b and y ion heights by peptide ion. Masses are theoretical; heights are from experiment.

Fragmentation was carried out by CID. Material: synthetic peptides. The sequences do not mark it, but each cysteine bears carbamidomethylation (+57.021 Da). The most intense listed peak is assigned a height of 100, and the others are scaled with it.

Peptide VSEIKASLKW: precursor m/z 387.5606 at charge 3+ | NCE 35
187.108 7 b2
205.097 3 y1
302.676 1 y5(2+)
366.724 1 y6(2+)
423.266 11 y7(2+)
429.234 1 b4
478.792 11 b9(2+)
487.787 26 y8(2+)
531.303 100 y9(2+)
533.308 1 y4
604.345 1 y5

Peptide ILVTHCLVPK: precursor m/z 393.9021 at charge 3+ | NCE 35
227.175 13 b2
244.166 2 y2
326.244 2 b3
377.207 2 y6(2+)
427.292 5 b4
468.770 5 b8(2+)
477.266 100 y8(2+)
533.807 19 y9(2+)

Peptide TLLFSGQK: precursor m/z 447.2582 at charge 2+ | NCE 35
215.139 36 b2
328.223 10 b3
332.193 2 y3
340.192 3 y6(2+)
396.734 2 y7(2+)
419.225 7 y4
475.292 3 b4
566.293 24 y5
679.377 100 y6
747.404 2 b7

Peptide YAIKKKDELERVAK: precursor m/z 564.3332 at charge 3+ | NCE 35
218.150 4 y2
235.108 33 b2
237.163 2 y4(2+)
238.647 2 b4(2+)
301.685 2 y5(2+)
302.694 5 b5(2+)
317.218 4 y3
348.192 7 b3
358.227 18 y6(2+)
366.742 12 b6(2+)
422.748 39 y7(2+)
424.255 30 b7(2+)
473.319 32 y4
476.287 11 b4
480.261 33 y8(2+)
488.777 30 b8(2+)
544.309 70 y9(2+)
545.319 53 b9(2+)
602.362 30 y5
604.382 16 b5
608.356 68 y10(2+)
609.840 18 b10(2+)
672.404 81 y11(2+)
687.891 14 b11(2+)
715.446 49 y6
728.946 100 y12(2+)
732.477 11 b6
737.425 25 b12(2+)
764.464 63 y13(2+)
772.943 65 b13(2+)
844.489 37 y7
847.504 23 b7
959.516 21 y8
976.546 5 b8
1087.611 11 y9
1215.706 4 y10

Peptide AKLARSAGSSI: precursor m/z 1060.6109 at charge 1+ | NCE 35
540.362 73 b5
627.394 27 b6
677.358 18 y7
698.431 18 b7
748.395 27 y8
755.452 18 b8
842.484 18 b9
861.479 27 y9
929.516 100 b10

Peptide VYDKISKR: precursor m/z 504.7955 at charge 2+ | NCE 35
175.119 33 y1
263.139 15 b2
303.214 6 y2
316.216 25 y5(2+)
373.730 54 y6(2+)
378.166 21 b3
390.246 55 y3
417.740 4 b7(2+)
455.261 100 y7(2+)
619.345 27 b5
631.425 53 y5
706.377 7 b6
746.452 100 y6
834.472 21 b7
909.515 5 y7

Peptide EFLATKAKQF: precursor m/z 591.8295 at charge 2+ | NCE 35
277.118 65 b2
294.145 22 y2
311.190 2 y5(2+)
345.695 1 b6(2+)
361.713 6 y6(2+)
381.213 1 b7(2+)
390.202 17 b3
397.232 13 y7(2+)
422.240 14 y3
445.261 22 b8(2+)
453.774 71 y8(2+)
461.239 9 b4
493.277 24 y4
509.290 100 b9(2+)
527.308 31 y9(2+)
562.287 8 b5
621.372 34 y5
690.382 5 b6
722.420 71 y6
761.419 19 b7
793.457 88 y7
889.514 68 b8
906.541 41 y8
1017.573 3 b9
1053.609 1 y9

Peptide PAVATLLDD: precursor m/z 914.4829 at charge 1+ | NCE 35
268.166 5 b3
339.203 9 b4
362.156 2 y3
440.250 10 b5
475.240 2 y4
553.334 43 b6
576.288 9 y5
647.325 8 y6
666.419 58 b7
746.393 6 y7
781.445 100 b8

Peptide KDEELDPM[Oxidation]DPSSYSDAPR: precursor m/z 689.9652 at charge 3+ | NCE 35
272.172 6 y2
343.209 9 y3
354.669 1 y6(2+)
373.172 1 b3
414.193 2 b7(2+)
441.701 1 y8(2+)
458.236 10 y4
487.710 4 b8(2+)
490.228 55 y9(2+)
502.214 2 b4
545.268 35 y5
547.741 13 y10(2+)
593.750 9 b10(2+)
615.298 29 b5
621.259 1 y11(2+)
637.266 10 b11(2+)
669.785 100 y12(2+)
680.782 21 b12(2+)
708.331 16 y6
727.299 31 y13(2+)
730.325 69 b6
762.314 9 b13(2+)
783.841 4 y14(2+)
795.363 14 y7
805.830 11 b14(2+)
827.378 1 b7
848.362 2 y15(2+)
863.343 8 b15(2+)
882.395 8 y8
898.862 18 b16(2+)
947.388 1 b17(2+)
974.414 9 b8
979.448 20 y9
1089.440 29 b9
1094.475 7 y10
1273.525 1 b11

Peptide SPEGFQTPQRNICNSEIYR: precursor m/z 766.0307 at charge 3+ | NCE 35
314.135 5 b3
338.182 2 y2
371.156 2 b4
451.266 6 y3
471.211 2 y7(2+)
518.225 8 b5
527.753 2 y8(2+)
564.775 3 b10(2+)
580.309 4 y4
621.797 5 b11(2+)
646.283 8 b6
662.825 8 y10(2+)
667.341 8 y5
678.339 13 b12(2+)
726.854 4 y11(2+)
747.331 14 b7
758.354 4 b13(2+)
775.381 63 y12(2+)
781.384 8 y6
815.376 3 b14(2+)
825.904 60 y13(2+)
858.892 2 b15(2+)
889.934 59 y14(2+)
923.413 5 b16(2+)
941.415 27 y7
963.468 29 y15(2+)
972.442 2 b9
979.955 2 b17(2+)
991.979 100 y16(2+)
1054.499 4 y8
1056.500 51 y17(2+)
1061.487 2 b18(2+)
1168.542 3 y9

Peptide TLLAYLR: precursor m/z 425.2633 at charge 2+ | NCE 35
175.119 1 y1
215.139 35 b2
261.655 2 y4(2+)
288.203 2 y2
318.197 6 y5(2+)
328.223 12 b3
399.260 7 b4
451.266 11 y3
522.303 27 y4
562.324 1 b5
635.388 100 y5

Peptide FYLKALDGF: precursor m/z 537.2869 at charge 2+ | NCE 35
166.086 4 y1
223.108 6 y2
311.139 41 b2
312.181 6 b5(2+)
338.135 7 y3
424.223 10 b3
451.219 1 y4
454.747 2 b8(2+)
522.256 6 y5
552.318 2 b4
623.355 2 b5
650.351 24 y6
736.439 20 b6
763.435 100 y7
851.466 12 b7
908.488 10 b8
926.498 5 y8